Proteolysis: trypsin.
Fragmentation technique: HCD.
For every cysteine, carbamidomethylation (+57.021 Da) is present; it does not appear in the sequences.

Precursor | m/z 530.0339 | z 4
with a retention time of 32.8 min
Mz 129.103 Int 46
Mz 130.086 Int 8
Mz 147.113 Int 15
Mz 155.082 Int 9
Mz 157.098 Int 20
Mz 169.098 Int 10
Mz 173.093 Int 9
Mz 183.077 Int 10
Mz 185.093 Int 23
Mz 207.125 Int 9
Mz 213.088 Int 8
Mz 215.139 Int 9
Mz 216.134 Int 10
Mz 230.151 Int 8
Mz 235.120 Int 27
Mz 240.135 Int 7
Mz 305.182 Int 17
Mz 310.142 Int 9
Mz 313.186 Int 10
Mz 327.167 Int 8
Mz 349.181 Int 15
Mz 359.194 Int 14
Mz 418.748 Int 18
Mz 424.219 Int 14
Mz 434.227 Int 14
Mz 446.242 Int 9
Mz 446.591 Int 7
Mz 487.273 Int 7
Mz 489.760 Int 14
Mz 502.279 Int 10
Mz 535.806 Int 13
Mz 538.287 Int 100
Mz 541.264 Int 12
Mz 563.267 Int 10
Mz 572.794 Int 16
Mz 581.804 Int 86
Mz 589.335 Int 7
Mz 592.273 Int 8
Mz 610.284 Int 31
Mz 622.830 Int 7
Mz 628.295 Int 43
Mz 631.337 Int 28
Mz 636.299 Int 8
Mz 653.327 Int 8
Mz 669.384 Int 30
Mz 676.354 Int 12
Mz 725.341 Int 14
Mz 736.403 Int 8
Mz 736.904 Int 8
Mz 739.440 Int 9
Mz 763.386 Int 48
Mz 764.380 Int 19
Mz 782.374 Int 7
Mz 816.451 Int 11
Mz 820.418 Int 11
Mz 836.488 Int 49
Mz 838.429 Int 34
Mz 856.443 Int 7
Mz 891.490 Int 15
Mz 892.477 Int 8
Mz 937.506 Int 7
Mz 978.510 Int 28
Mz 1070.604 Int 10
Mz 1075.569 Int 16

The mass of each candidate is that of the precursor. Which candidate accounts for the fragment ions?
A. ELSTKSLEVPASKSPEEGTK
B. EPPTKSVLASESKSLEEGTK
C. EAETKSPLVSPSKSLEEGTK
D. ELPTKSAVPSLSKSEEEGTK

Candidate C: EAETKSPLVSPSKSLEEGTK.

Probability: 0.99
Explained peaks:
- y1, 147.113
- y3, 305.182
- y4, 434.227
- y5, 563.267
- y6, 676.354
- y7, 763.386
- y8, 891.490
- y8^2, 446.242
- y9, 978.510
- y9^2, 489.760
- y10, 1075.569
- y10^2, 538.287
- y10^3, 359.194
- y11^2, 581.804
- y12^2, 631.337
- y14^2, 736.403
- b8, 856.443
- y1-H2O, 129.103
- y1-NH3, 130.086
- y2-H2O, 230.151
- y11-H2O^2, 572.794
- y12-NH3^2, 622.830
- b2-H2O, 183.077
- b5-H2O, 541.264
- b6-H2O, 628.295
- b7-H2O, 725.341
- b8-H2O, 838.429
- b9-H2O, 937.506
- a2, 173.093
- SP-CO internal, 157.098
- SP internal, 185.093
- KS internal, 216.134
- KSP internal, 313.186
- y14^2 iso1, 736.904